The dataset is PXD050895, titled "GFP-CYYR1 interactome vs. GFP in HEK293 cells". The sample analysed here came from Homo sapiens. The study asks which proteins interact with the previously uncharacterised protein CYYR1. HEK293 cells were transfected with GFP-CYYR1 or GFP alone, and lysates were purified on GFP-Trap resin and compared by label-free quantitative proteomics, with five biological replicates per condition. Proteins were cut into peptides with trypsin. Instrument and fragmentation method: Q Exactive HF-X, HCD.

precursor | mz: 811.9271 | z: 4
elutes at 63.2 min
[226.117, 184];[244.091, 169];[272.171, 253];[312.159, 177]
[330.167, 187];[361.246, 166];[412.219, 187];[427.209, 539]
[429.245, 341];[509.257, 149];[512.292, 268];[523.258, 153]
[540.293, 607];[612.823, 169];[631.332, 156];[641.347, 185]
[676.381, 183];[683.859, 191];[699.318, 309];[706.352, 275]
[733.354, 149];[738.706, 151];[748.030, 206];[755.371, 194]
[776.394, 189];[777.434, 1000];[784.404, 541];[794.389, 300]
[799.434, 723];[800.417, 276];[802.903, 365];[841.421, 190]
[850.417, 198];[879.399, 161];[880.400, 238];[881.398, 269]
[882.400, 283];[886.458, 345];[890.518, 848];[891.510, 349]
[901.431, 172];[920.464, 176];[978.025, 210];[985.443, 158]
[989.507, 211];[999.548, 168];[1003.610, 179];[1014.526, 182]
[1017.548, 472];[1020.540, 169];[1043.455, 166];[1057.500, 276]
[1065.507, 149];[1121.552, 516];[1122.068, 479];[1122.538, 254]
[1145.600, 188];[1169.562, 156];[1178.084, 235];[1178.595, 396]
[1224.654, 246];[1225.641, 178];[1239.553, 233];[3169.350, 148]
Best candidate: SVQNSHFKEPLVSDEKSSELIITDSITLK
Assignment confidence: 90%
Calculated monoisotopic mass: 3243.6875 Da
Cleavages seen: 7 of 28
Neutral mass: 3243.679 Da
Order taken from the database: S1-E9, P10-V12, S13-L20, D24-I26, T27-K29
Fragment ions: 361.246 y3; 676.381 y6; 777.434 y7; 890.518 y8; 1003.610 y9; 1057.500 b9; 683.859 b12²⁺; 1121.552 b20²⁺; 748.030 b20³⁺; 1178.084 b21²⁺; 1169.562 b21-NH3²⁺; 1225.641 b22-H2O²⁺; 330.167 int. SEL; 1178.595 b21²⁺ isotope